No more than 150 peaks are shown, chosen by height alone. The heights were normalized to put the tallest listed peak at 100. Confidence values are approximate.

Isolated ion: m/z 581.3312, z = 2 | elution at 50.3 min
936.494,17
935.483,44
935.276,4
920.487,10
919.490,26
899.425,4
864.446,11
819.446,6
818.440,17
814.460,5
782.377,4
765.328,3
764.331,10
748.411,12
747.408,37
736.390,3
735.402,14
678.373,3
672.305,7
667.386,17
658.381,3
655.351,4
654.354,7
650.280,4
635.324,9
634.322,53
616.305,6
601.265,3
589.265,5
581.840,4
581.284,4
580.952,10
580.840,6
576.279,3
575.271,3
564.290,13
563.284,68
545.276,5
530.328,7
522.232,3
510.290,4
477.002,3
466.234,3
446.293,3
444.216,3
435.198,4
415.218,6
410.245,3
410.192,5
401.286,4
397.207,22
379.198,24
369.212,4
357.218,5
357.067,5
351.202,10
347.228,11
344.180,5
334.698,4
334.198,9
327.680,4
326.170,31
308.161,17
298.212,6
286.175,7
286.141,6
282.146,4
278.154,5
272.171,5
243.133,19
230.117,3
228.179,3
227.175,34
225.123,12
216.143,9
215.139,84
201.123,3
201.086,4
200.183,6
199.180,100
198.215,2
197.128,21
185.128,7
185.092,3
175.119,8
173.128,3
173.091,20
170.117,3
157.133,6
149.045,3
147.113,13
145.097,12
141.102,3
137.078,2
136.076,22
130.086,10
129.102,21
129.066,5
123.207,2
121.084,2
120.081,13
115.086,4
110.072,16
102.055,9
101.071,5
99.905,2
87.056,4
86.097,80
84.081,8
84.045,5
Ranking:
* LIAEGTMVTVK, almost certain, 99%
Elemental formula: C51H92N12O16S; Calculated monoisotopic mass: 1160.6475 Da; Precursor error: +0.3 ppm; Matched intensity: 31%; Cleavages seen: 6 of 10; Observed mass: 1160.648 Da
Assigned peaks: 84.045 [Imm-E-H2O], 84.081 [Imm-K-NH3], 86.097 [Imm-L/I], 102.055 [Imm-E], 129.102 [y1-H2O], 130.086 [y1-NH3], 147.113 [y1], 199.180 [a2], 200.183 [a2 isotope], 227.175 [b2], 228.179 [b2 isotope], 298.212 [b3], 347.228 [y3], 446.293 [y4], 735.402 [y7], 864.446 [y8], 935.483 [y9], 936.494 [y9 isotope]
Probable second peptide in the scan: EITALAPSTMK, 2+, precursor 581.31. Ions: 243.133 [b2], 278.154 [y2], 344.180 [b3], 379.198 [y3], 415.218 [b4], 466.234 [y4], 563.284 [y5], 634.322 [y6], 747.408 [y7], 818.440 [y8], 919.490 [y9]

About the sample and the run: Biological source: Mus musculus. Conditions of this sample: strain: NRAS-mutated mouse melanoma cells; material: cultured melanoma cells; medium: HAM F-12 with 10% fetal bovine serum; extract: anti-ARAF immunoprecipitation, on-bead tryptic digest. The digestion used trypsin. Instrument and fragmentation method: Q Exactive HF-X, HCD.